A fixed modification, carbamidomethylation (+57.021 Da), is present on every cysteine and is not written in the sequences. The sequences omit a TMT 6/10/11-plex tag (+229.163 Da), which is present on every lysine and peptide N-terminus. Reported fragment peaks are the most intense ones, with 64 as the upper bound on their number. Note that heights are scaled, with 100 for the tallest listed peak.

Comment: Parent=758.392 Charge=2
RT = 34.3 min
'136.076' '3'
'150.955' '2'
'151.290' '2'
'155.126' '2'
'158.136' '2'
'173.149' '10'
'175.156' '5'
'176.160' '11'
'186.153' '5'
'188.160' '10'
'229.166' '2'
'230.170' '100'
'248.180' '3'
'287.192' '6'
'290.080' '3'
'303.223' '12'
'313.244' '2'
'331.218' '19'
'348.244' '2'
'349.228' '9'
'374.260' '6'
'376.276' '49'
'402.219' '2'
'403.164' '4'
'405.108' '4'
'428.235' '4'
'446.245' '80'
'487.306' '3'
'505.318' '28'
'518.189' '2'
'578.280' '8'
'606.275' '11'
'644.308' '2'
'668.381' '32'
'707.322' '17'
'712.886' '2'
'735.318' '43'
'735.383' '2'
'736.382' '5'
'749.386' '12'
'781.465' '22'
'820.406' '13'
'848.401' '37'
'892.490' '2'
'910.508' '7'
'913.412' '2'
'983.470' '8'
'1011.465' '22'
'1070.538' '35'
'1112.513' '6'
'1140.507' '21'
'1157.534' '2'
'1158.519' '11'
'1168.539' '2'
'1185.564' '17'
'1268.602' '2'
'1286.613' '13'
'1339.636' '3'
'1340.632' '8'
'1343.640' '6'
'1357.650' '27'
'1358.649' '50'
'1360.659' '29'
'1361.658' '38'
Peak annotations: whole tag = 230.17, b2 = 446.25, y1 = 376.28, b4 = 735.32, b5 = 848.40, y6 = 1070.54, y3 = 668.38, y2 = 505.32, b6 = 1011.47, y4 = 781.47, b7 = 1140.51, b1 = 331.22, a4 = 707.32, y7 = 1185.56, a5 = 820.41, p-H2O++ = 749.39, a1 = 303.22, b3 = 606.28, a6 = 983.47, a3 = 578.28, y5 = 910.51, a7 = 1112.51, int. N(deam)CE = 405.11, int. CEL = 403.16, b2-H2O = 428.24, int. CE = 290.08, imm(Y) = 136.08, y2-H2O = 487.31, int. N(deam)CEL = 518.19, y5-H2O = 892.49, y7-NH3 = 1168.54
Best match: TN(deam)CELYEK
Confidence: very strong
Elemental formula: C60[13C]8H108N12[15N]2O22S; Calculated mass: 1514.7692 Da; Backbone bonds with an ion: 7 of 7; Source protein: Albumin (Alb, P02770); Precursor neutral mass: 1514.769 Da; Stretches of unproven order: none

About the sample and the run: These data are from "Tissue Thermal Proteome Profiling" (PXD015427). Sample from Rattus norvegicus. Digestion was done with trypsin. Setup: Q Exactive, HCD.